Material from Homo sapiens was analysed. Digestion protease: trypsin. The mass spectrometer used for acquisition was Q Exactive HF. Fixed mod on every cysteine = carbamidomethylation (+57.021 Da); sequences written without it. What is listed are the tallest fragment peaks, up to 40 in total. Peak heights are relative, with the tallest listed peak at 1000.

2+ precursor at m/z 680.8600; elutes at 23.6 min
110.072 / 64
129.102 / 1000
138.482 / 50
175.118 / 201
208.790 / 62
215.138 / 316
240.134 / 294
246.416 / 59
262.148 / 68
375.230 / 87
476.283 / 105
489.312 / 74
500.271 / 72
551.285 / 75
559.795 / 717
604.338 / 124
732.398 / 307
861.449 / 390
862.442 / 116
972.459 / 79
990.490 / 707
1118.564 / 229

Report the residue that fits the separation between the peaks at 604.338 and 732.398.
A residue mass of 128.059, that of glutamine (Q), matches the observed gap of 128.060.

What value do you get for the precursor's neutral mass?
From (m/z − 1.00728) × 2 we get 1359.705 Da.

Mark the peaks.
{"y1+ +R": 175.12, "y2+ +S": 262.15, "y3+ +L": 375.23, "y4+ +T": 476.28, "y5+ +Q": 604.34, "y6+ +Q": 732.40, "y7+ +E": 861.45, "y8+ +E": 990.49, "y9+ +K": 1118.56, "y9++": 559.80, "b4+": 500.27, "y8-H2O+": 972.46, "y9-NH3++": 551.29, "a2+": 215.14}

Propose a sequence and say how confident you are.
1. LEKEEQQTLSR [0.99]

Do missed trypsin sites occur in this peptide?
Yes: after K3 (1 in all).